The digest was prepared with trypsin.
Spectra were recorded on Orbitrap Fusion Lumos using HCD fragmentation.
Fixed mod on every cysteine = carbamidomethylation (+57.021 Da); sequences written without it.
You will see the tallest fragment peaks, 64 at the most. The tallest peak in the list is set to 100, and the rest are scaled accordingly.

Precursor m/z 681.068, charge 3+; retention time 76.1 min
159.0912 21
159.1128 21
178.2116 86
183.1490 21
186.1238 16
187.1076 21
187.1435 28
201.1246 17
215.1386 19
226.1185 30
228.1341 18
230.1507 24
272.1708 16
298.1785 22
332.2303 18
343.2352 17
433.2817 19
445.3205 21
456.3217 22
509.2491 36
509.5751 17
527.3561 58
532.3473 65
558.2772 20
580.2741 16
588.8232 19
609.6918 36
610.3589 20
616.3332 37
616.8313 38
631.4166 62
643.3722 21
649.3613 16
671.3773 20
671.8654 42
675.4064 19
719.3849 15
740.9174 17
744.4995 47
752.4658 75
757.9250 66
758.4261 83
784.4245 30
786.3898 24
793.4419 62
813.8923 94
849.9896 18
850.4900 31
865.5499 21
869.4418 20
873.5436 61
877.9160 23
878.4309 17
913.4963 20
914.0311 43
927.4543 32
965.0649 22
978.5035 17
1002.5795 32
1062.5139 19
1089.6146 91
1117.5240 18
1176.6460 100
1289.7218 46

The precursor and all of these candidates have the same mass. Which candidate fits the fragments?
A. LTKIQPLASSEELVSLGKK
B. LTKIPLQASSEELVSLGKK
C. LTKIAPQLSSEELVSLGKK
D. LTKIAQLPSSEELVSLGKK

The answer is C, LTKIAPQLSSEELVSLGKK. The b and y ions that match come to 19 for A, 19 for B, 23 for C and 21 for D.

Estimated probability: 99%
Ion assignments: 332.2303 y(3); 445.3205 y(4); 532.3473 y(5); 631.4166 y(6); 744.4995 y(7); 873.5436 y(8); 1002.5795 y(9); 1089.6146 y(10); 1176.6460 y(11); 588.8232 y(11)++; 1289.7218 y(12); 757.9250 y(14)++; 793.4419 y(15)++; 849.9896 y(16)++; 914.0311 y(17)++; 609.6918 y(17)+++; 643.3722 y(18)+++; 215.1386 b(2); 343.2352 b(3); 456.3217 b(4); 527.3561 b(5); 752.4658 b(7); 865.5499 b(8); 433.2817 b(8)++; 649.3613 b(12)++; 187.1435 a(2); 159.1128 int VS-CO; 186.1238 int GK; 187.1076 int VS; 201.1246 int LS; 226.1185 int PQ; 230.1507 int TK; 758.4261 y(14)++ iso1; 850.4900 y(16)++ iso1